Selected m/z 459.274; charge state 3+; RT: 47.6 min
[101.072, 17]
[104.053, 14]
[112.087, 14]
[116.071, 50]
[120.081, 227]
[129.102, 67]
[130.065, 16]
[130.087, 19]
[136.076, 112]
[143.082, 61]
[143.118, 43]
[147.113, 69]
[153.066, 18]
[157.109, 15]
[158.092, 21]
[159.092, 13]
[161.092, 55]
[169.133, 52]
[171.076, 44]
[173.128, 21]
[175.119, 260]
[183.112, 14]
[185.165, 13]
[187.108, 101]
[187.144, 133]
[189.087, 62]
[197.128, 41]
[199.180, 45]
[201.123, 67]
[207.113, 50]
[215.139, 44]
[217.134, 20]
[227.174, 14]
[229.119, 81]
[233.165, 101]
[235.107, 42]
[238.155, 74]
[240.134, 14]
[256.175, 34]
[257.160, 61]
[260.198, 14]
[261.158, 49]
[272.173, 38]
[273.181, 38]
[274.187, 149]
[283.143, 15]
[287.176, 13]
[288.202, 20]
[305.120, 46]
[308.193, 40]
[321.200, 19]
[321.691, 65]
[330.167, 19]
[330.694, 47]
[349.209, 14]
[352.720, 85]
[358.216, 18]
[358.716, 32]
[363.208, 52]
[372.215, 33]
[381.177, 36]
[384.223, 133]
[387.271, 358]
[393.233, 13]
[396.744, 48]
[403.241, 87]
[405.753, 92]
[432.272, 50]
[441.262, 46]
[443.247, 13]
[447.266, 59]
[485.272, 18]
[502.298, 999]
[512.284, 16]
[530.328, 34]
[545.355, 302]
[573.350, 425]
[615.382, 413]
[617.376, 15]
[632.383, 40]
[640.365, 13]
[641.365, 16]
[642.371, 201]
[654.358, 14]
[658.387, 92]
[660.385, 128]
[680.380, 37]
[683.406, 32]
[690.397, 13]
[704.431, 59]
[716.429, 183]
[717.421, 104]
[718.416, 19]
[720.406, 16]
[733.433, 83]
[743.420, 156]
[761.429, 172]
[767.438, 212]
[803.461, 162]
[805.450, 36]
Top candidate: RVFGISTLDIVR
Certainty: near certain
Formula: C62H106N18O17
Monoisotopic mass: 1374.7983 Da
Share of listed intensity explained: 67%
Bonds covered: 9 of 11
Protein match: Malate dehydrogenase, mitochondrial (PSYICH_LOCUS1346, A0A9P0CJV0)
Position in protein: 164-175
Precursor neutral mass: 1374.800 Da
Annotated peaks: 502.30 is y4, 573.35 is b5, 615.38 is y5, 387.27 is y3, 545.36 is a5, 175.12 is y1, 120.08 is b2-NH3 2+, 642.37 is b6-H2O, 716.43 is y6, 761.43 is b7, 803.46 is y7, 743.42 is b7-H2O, 274.19 is y2, 187.14 is internal-TL-CO, 660.39 is b6, 403.24 is b3, 733.43 is a7, 229.12 is internal-LD, 201.12 is internal-IS, 321.69 is b6-H2O 2+, 189.09 is internal-ST, 257.16 is y2-NH3, 161.09 is internal-ST-CO, 330.69 is b6 2+, 171.08 is internal-ST-H2O, 215.14 is internal-TL, 197.13 is internal-TL-H2O, 308.19 is y5 2+, 632.38 is a6, 256.18 is b2, 372.22 is b7-H2O 2+, 358.72 is y6 2+, 158.09 is y1-NH3, 173.13 is internal-IS-CO, 330.17 is internal-TLD, 485.27 is y4-NH3, 157.11 is y1-H2O, 112.09 is imm R-NH3, 183.11 is internal-IS-H2O, 443.25 is internal-TLDI, 287.18 is b5 2+, 393.23 is y7-H2O 2+

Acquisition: In terms of species, the sample is from Psylliodes chrysocephalus. Digestion of the proteins employed trypsin. Instrument: Q Exactive; fragmentation: HCD.